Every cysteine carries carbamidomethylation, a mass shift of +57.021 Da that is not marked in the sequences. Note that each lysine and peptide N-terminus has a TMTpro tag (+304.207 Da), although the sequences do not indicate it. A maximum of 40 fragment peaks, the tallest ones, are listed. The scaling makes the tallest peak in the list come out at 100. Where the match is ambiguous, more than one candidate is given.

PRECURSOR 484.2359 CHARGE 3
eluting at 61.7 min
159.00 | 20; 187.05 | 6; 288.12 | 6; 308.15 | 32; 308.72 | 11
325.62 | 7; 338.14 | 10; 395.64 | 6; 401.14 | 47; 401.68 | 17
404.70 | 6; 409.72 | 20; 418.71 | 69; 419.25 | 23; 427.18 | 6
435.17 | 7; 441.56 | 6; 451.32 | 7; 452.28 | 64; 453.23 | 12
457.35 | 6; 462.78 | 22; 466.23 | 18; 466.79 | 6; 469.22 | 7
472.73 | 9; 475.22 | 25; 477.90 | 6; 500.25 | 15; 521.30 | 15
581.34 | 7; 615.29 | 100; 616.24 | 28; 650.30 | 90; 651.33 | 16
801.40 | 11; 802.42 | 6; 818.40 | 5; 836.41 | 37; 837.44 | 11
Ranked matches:
1) TDEWYNYR (0.99)
Mods: only the fixed ones; Theoretical neutral mass: 1449.6849 Da; Precursor mass error: +0.6 ppm; Cleavages seen: 5 of 7; Measured neutral mass: 1449.686 Da
Assignments: 159.00 immonium W, 308.15 y4++, 325.62 b3++, 338.14 y2+, 401.14 y5++, 409.72 b4-H2O++, 418.71 b4++, 435.17 y3-NH3+, 452.28 y3+, 453.23 y3+ 13C, 500.25 b5++, 521.30 b2+, 615.29 y4+, 616.24 y4+ 13C, 650.30 b3+, 651.33 b3+ 13C, 801.40 y5+, 802.42 y5+ 13C, 818.40 b4-H2O+, 836.41 b4+, 837.44 b4+ 13C

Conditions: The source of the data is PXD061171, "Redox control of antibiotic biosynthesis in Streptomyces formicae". Sample origin: Streptomyces formicae. Conditions of this sample: material: whole-cell biomass; medium: SFM agar; time: 5 days growth. The peptides come from proteins digested with trypsin. Fragmentation: CID; instrument: Orbitrap Eclipse. Fragment tolerance: 0.5 m/z.